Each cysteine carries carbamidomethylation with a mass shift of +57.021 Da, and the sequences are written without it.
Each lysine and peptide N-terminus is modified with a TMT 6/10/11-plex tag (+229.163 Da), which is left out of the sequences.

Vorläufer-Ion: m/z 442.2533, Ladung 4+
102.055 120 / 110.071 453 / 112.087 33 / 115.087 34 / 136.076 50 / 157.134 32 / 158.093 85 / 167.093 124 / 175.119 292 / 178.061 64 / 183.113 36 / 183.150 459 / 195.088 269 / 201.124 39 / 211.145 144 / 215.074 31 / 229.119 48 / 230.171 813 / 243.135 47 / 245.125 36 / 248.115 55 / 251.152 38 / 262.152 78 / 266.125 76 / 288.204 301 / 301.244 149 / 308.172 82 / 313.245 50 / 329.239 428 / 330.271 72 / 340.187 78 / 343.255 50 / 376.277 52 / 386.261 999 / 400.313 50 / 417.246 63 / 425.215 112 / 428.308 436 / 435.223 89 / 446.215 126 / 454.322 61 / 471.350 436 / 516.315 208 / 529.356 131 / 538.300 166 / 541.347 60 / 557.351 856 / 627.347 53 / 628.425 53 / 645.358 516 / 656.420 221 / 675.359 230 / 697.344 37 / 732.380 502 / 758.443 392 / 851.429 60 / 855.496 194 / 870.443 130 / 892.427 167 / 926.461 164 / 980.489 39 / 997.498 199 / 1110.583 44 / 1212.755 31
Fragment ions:
mz,ion
102.055,immonium E
110.071,immonium H
112.087,immonium R-NH3
136.076,immonium Y
158.093,y1-NH3
167.093,internal GH-CO
175.119,y1
195.088,internal GH
201.124,internal VE-CO
229.119,internal VE
230.171,cleaved tag
245.125,y2-NH3
251.152,internal HL
262.152,y2
266.125,internal AGH
301.244,a1
308.172,internal GHL
329.239,b1
400.313,a2
425.215,y3
428.308,b2
435.223,y7^2
529.356,a3
538.300,y4
557.351,b3
628.425,a4
656.420,b4
675.359,y5
732.380,y6
851.429,y7-H2O
926.461,y8
997.498,y9
1110.583,y10
Candidate: VVEVLAGHGHLYSR
Estimated probability: 99%
Modified residues: only the fixed ones
Elemental formula: C77[13C]4H129N22[15N]O21
Precursor mass error: +0.2 ppm
Intensity explained: 57%
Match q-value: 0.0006
Protein match: Fatty acid synthase (FASN, P49327)
Taxon: Homo sapiens

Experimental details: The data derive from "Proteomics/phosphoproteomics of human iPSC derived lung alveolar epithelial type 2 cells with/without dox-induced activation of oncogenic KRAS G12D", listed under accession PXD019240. Organism of origin: Homo sapiens. Recorded for this sample: strain: iPSC line with NKX2-1 GFP and SFTPC tdTomato reporters; material: iPSC-derived alveolar epithelial type 2 cells; genotype: doxycycline-inducible KRAS G12D in AAVS1; extract: whole proteome; tmt mix: doxycycline vs vehicle. Digestion enzyme: trypsin. Source instrument: Q Exactive HF-X. Processing: isotope clusters collapsed and converted to charge 1; other peaks left as measured.